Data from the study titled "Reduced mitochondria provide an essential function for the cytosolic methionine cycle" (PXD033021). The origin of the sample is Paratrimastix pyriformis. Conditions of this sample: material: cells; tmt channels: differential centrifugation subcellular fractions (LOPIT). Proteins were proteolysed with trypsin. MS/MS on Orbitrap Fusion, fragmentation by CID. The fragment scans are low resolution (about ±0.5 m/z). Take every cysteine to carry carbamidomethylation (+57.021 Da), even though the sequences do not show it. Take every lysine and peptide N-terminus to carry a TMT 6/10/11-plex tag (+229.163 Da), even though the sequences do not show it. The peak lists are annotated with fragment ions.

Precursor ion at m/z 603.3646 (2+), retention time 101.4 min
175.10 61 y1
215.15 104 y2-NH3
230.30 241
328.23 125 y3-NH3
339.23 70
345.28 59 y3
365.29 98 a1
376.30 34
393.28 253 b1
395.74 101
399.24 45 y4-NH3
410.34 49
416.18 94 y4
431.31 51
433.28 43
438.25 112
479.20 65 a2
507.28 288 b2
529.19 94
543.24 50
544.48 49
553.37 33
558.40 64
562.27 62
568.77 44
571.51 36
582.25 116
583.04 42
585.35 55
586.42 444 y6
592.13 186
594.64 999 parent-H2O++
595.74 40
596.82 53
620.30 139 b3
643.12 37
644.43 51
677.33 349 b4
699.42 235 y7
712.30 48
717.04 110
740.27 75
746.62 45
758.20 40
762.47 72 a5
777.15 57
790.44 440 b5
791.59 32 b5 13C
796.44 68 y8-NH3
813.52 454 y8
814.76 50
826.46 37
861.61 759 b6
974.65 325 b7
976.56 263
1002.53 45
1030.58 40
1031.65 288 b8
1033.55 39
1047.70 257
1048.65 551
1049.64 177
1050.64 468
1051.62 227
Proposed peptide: YNLGLALGR
Conf.: near certain
Formula: C52[13C]4H93N14[15N]O14
Error: +1.3 ppm
Bonds covered: 8 of 8
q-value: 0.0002
Protein: Intraflagellar transport protein 88 (PAPYR_3889, A0ABQ8UNH2)
Position in protein: 340-348
Organism: Paratrimastix pyriformis
Order not shown by the fragments: none